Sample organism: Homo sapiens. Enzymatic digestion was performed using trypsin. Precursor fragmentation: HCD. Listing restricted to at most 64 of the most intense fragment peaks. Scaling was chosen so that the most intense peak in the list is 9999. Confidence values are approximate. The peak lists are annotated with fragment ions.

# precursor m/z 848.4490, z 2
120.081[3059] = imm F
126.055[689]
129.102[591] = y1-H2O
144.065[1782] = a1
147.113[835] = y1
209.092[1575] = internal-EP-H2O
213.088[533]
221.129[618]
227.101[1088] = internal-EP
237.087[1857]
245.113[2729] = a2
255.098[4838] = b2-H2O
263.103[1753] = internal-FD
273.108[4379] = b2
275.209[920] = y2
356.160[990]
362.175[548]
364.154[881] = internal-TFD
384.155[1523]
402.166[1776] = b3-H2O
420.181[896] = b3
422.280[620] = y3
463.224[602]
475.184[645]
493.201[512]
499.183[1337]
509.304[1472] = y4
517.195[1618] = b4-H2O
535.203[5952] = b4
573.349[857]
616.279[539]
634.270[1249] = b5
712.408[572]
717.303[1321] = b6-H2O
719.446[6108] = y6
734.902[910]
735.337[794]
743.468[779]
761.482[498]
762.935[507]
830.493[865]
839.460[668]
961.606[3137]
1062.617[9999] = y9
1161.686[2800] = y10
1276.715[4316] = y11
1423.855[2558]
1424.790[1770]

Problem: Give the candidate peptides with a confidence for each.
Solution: (+42.01)-ETFDVTLEPLSFKK (0.99)

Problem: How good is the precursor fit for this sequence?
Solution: Calculation gives m/z 848.4456, hence an error of +4.0 ppm.